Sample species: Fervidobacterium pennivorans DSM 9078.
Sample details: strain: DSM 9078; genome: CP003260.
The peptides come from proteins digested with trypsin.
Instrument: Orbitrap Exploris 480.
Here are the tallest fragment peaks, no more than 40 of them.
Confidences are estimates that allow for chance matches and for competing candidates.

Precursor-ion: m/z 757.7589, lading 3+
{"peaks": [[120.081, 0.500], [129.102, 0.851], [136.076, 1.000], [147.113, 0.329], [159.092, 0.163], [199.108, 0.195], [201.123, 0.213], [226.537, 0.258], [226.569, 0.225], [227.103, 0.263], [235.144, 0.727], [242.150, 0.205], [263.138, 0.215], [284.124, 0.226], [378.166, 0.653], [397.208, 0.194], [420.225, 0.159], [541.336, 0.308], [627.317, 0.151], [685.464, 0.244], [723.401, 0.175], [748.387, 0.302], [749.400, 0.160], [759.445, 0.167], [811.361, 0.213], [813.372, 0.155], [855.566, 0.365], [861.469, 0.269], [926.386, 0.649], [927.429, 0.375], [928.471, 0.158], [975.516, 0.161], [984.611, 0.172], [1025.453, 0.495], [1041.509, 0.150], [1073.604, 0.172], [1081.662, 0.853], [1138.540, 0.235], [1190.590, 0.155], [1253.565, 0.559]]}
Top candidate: TKLEEFINSQPEGIVQVLVK
Estimated probability: 0.90
Modified residues: none; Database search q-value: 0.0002; Protein: Uncharacterized protein (Ferpe_1999, H9UEV4); Location: 262-281; Measured neutral mass: 2270.255 Da; Residues the ladder does not order: T1-F6, S9-Q10, G13-I14, V15-V19
Annotation:
120.08 immonium F
129.10 y1-H2O+
147.11 y1+
284.12 int PEG
397.21 int PEGI
541.34 y10++
685.46 y6+
748.39 b6+
855.57 y8+
861.47 b7+
975.52 b8+
984.61 y9+
1081.66 y10+
Probably mixed in: VYDLVDFDEWSK (2+), giving b2+ 263.14, b3+ 378.17, y3+ 420.23, y6+ 811.36, y7+ 926.39, y8+ 1025.45, y9+ 1138.54, y10+ 1253.57